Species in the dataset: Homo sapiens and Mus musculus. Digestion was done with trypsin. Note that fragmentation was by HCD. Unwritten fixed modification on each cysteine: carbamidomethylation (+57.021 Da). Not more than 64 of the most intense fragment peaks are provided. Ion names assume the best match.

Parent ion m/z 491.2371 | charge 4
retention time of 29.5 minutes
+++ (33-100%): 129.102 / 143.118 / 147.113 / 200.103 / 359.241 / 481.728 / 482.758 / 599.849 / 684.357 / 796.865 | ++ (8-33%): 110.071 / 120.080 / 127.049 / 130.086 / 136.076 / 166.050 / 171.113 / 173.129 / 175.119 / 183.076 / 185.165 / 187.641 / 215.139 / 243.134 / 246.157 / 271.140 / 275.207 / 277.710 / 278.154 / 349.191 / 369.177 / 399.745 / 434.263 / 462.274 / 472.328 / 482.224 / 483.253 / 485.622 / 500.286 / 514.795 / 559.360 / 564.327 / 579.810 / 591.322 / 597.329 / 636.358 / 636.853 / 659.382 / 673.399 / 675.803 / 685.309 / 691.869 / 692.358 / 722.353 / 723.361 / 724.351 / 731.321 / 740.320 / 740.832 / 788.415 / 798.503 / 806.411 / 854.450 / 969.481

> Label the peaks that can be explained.
mz,ion
147.11,y(1) +K
275.21,y(2) +K
187.64,y(3)²⁺ +V
806.41,y(7)
969.48,y(8) +Y
675.80,y(11)²⁺ +EDH
740.32,y(12)²⁺ +E
796.87,y(13)²⁺ +L
200.10,b(2) +AQ
271.14,b(3) +A
129.10,y(1)-H2O
130.09,y(1)-NH3
731.32,y(12)-H2O²⁺
183.08,b(2)-NH3
723.36,b(7)-H2O
724.35,b(7)-NH3
110.07,immonium H
136.08,immonium Y

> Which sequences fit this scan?
AQAVLEEDHYGMEDVKK [near certain, 99%]